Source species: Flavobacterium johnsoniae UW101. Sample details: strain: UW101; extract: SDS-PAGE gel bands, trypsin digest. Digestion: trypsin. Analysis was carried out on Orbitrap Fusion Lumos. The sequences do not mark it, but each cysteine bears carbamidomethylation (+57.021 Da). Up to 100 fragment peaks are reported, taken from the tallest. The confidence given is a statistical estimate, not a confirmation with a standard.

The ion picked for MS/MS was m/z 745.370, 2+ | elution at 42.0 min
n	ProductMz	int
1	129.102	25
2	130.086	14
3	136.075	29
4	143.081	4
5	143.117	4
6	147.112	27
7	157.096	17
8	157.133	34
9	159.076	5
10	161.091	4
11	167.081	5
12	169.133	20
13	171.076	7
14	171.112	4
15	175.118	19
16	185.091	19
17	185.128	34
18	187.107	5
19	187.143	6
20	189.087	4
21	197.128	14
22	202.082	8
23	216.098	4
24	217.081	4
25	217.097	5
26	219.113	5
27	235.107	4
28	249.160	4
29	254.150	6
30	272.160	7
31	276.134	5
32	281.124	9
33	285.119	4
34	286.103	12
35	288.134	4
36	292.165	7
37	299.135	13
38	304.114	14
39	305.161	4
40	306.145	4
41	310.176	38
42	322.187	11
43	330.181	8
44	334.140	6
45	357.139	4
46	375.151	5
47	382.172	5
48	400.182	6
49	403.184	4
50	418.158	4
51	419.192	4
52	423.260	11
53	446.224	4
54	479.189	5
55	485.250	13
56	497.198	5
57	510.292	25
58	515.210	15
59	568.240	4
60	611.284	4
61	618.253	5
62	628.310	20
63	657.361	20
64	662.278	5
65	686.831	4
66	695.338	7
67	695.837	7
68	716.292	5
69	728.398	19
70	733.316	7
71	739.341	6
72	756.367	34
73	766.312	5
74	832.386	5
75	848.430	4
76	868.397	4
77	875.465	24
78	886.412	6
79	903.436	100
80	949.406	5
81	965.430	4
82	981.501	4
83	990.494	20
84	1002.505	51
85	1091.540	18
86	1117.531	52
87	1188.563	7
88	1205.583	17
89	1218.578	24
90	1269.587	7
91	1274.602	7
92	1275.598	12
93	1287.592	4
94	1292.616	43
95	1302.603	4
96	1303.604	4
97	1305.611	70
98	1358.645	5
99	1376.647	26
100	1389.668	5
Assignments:
175.118	y1+ +R
322.187	y2+ +F
485.250	y3+ +Y
628.310	y4+ +E(+14.02)
756.367	y5+ +Q
903.436	y6+ +F
1002.505	y7+ +V
1117.531	y8+ +D
1218.578	y9+ +T
1305.611	y10+ +S
1376.647	y11+ +A
185.128	b2+ +IA
272.160	b3+ +S
305.161	y2-NH3+
611.284	y4-NH3+
739.341	y5-NH3+
886.412	y6-NH3+
1287.592	y10-H2O+
1358.645	y11-H2O+
254.150	b3-H2O+
157.133	a2+
159.076	internal AS
161.091	internal ST-CO
171.076	internal ST-H2O
189.087	internal ST
217.081	internal TD
276.134	internal FQ
286.103	internal STD-H2O
304.114	internal STD
375.151	internal ASTD
403.184	internal STDV
419.192	internal FQE(+14.02)
136.075	imm(Y)
Candidate sequences:
  IASTDVFQE(+14.02)YFR | 90%
Intensity explained: 49% | Cleavages seen: 11 of 11 | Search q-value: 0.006 | Protein: Hypothetical lipoprotein (Fjoh_0823, A5FLQ8) | Taxon: Flavobacterium johnsoniae | Stretches of unproven order: none